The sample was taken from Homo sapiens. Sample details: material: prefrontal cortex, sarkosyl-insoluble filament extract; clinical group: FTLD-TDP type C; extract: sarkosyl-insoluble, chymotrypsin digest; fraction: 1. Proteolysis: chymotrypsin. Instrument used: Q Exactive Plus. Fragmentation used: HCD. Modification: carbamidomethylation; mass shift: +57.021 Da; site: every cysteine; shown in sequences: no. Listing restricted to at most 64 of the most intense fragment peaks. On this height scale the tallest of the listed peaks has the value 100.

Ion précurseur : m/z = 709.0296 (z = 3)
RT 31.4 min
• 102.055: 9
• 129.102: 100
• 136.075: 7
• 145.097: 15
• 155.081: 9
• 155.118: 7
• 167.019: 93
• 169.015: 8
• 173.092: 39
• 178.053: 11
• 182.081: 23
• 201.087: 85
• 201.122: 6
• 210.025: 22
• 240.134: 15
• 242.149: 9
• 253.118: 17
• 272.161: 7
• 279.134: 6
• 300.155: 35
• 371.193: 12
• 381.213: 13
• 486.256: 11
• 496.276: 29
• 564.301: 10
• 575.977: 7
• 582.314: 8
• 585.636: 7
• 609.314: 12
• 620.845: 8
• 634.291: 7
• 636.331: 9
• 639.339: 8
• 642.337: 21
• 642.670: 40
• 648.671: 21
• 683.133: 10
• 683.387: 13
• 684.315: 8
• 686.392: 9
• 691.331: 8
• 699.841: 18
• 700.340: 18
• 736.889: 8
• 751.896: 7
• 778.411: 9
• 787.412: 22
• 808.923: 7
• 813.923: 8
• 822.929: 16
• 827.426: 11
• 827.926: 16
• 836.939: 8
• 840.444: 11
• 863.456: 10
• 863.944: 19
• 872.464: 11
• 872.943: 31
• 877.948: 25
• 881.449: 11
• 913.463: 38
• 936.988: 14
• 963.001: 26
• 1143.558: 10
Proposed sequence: AEVATGEKRATVVESSEKAY
Probability: 0.90
Modified residues: none; Intensity explained: 43%; Cleavages seen: 8 of 19; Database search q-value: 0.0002; Protein match: 14-3-3 protein gamma (YWHAG, P61981); Organism: Homo sapiens; Residues the ladder does not order: A1-E2, G6-E14, S15-E17
Explained peaks:
• 102.055: 9 <immonium E>
• 129.102: 100 <n/a>
• 136.075: 7 <immonium Y>
• 145.097: 15 <n/a>
• 155.081: 9 <n/a>
• 155.118: 7 <n/a>
• 167.019: 93 <n/a>
• 169.015: 8 <n/a>
• 173.092: 39 <a2>
• 178.053: 11 <n/a>
• 182.081: 23 <y1>
• 201.087: 85 <b2>
• 201.122: 6 <n/a>
• 210.025: 22 <n/a>
• 240.134: 15 <n/a>
• 242.149: 9 <n/a>
• 253.118: 17 <y2>
• 272.161: 7 <a3>
• 279.134: 6 <n/a>
• 300.155: 35 <b3>
• 371.193: 12 <b4>
• 381.213: 13 <y3>
• 486.256: 11 <n/a>
• 496.276: 29 <n/a>
• 564.301: 10 <n/a>
• 575.977: 7 <n/a>
• 582.314: 8 <n/a>
• 585.636: 7 <n/a>
• 609.314: 12 <y17+++>
• 620.845: 8 <n/a>
• 634.291: 7 <n/a>
• 636.331: 9 <n/a>
• 639.339: 8 <n/a>
• 642.337: 21 <y18+++>
• 642.670: 40 <y18+++ isotope>
• 648.671: 21 <n/a>
• 683.133: 10 <n/a>
• 683.387: 13 <n/a>
• 684.315: 8 <y6>
• 686.392: 9 <n/a>
• 691.331: 8 <n/a>
• 699.841: 18 <n/a>
• 700.340: 18 <n/a>
• 736.889: 8 <n/a>
• 751.896: 7 <n/a>
• 778.411: 9 <n/a>
• 787.412: 22 <n/a>
• 808.923: 7 <n/a>
• 813.923: 8 <n/a>
• 822.929: 16 <n/a>
• 827.426: 11 <y15++>
• 827.926: 16 <y15++ isotope>
• 836.939: 8 <n/a>
• 840.444: 11 <n/a>
• 863.456: 10 <n/a>
• 863.944: 19 <n/a>
• 872.464: 11 <n/a>
• 872.943: 31 <b17++>
• 877.948: 25 <y16++>
• 881.449: 11 <n/a>
• 913.463: 38 <y17++>
• 936.988: 14 <b18++>
• 963.001: 26 <y18++>
• 1143.558: 10 <n/a>